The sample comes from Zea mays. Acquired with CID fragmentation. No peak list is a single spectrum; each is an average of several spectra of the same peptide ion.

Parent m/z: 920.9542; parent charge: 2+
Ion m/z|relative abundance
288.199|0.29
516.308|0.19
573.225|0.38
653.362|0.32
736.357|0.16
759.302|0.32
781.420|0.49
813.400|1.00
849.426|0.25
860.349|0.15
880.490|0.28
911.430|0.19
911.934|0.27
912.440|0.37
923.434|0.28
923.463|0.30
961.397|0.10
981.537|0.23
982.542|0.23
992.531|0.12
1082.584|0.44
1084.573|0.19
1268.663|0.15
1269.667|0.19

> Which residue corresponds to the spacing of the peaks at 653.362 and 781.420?
The interval measures 128.058 and matches glutamine (Q), residue mass 128.059.

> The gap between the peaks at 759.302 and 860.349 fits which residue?
The peaks are 101.047 apart, matching threonine (T) with residue mass 101.048.

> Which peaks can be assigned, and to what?
288.199: y2 +LR; 516.308: y4 +LD; 653.362: y5 +H; 781.420: y6 +Q; 880.490: y7 +V; 981.537: y8 +T; 1082.584: y9 +T; 1268.663: y10 +W; 813.400: y13++ +PME; 573.225: b6; 759.302: b7 +W; 860.349: b8 +T; 961.397: b9 +T; 911.934: precursor-H2O++; 912.440: precursor-NH3++; 982.542: y8 M+1; 1269.667: y10 M+1

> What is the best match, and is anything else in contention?
SGAPMEWTTVQHLDLR (0.99)

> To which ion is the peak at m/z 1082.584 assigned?
That's y9 at m/z 1082.584, in other words the last 9 residues (TTVQHLDLR), charge 1+.

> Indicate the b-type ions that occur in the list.
b6, b7, b8 and b9.